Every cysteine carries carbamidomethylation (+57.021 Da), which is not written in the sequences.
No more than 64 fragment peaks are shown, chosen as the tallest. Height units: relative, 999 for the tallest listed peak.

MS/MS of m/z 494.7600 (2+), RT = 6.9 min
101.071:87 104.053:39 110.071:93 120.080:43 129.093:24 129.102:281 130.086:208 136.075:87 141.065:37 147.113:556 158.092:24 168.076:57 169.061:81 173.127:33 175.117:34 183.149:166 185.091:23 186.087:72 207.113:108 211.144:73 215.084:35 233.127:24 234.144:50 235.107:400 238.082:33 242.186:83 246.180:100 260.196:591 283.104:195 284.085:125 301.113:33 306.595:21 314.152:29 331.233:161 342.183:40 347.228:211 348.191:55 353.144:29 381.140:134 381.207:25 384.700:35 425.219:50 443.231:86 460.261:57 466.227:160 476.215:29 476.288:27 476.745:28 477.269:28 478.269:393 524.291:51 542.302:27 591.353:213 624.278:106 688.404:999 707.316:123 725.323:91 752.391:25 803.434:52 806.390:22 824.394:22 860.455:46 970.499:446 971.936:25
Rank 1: QGDPIMTVK [99%]
Formula: C42H73N11O14S | Intensity explained: 60% | Backbone bonds with an ion: 8 of 8 | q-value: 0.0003 | Order taken from the database: none
Annotated peaks: 688.404 [y6], 147.113 [y1], 478.269 [y4], 129.102 [y1-H2O], 591.353 [y5], 347.228 [y3], 130.086 [y1-NH3], 283.104 [b3-H2O], 183.149 [internal PI-CO], 381.140 [b4-NH3], 284.085 [b3-NH3], 624.278 [b6-H2O], 246.180 [y2], 725.323 [b7-H2O], 101.071 [a1], 443.231 [internal PIMT], 169.061 [b2-NH3], 211.144 [internal PI], 186.087 [b2], 168.076 [b2-H2O], 460.261 [y4-H2O], 803.434 [y7], 860.455 [y8], 342.183 [internal PIM], 104.053 [imm M], 301.113 [b3], 542.302 [internal PIMTV], 158.092 [a2], 824.394 [b8-H2O]

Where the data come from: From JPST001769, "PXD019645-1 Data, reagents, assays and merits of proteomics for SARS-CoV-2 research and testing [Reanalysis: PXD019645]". Enzymatic digestion was performed using trypsin. The measurements were made on Orbitrap Fusion Lumos.